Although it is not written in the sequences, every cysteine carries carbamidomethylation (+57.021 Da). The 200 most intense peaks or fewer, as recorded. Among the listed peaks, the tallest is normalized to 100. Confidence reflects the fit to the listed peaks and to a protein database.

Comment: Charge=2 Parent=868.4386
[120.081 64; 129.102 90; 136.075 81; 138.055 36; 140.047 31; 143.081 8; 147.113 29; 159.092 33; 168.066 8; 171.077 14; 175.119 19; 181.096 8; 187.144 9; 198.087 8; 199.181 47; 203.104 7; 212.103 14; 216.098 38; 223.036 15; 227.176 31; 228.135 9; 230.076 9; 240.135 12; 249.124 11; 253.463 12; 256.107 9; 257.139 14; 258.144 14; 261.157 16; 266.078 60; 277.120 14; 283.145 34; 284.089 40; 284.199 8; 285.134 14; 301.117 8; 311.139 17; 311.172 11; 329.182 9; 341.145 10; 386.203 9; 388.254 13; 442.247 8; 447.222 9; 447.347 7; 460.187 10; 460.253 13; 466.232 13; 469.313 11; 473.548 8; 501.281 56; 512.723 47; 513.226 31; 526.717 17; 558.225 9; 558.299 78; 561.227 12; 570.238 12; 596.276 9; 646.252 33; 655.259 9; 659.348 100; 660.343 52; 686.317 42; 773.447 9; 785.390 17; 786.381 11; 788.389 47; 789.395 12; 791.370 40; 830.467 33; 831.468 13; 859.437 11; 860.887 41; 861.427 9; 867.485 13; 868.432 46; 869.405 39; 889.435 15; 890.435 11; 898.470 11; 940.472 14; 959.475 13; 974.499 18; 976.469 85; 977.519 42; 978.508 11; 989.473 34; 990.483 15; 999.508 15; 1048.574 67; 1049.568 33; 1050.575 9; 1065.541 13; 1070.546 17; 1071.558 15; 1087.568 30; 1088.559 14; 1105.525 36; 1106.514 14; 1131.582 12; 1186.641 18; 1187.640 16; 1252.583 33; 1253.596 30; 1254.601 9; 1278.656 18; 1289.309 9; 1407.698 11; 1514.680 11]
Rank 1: NTLEFNLIMAEGQQK
Estimated confidence: 99%
PTMs: none | Chemical formula: C75H122N20O25S | Error: +0.9 ppm | Share of listed intensity explained: 17% | Observed mass: 1734.863 Da
Peak annotations:
y1-H2O: 129.102
immonium F: 120.081
p 2+: 868.432
y7: 791.370
b2: 216.098
y1: 147.113
y11: 1278.656
y2-NH3: 258.144
y4: 460.253
y10: 1131.582
y12: 1407.698
p-H2O 2+: 859.437
b3-H2O: 311.172
y3-NH3: 386.203
b3: 329.182
b2-H2O: 198.087

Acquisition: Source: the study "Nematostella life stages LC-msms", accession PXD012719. Organism: Nematostella vectensis. The digest was prepared with trypsin. These are HCD spectra acquired on Q Exactive.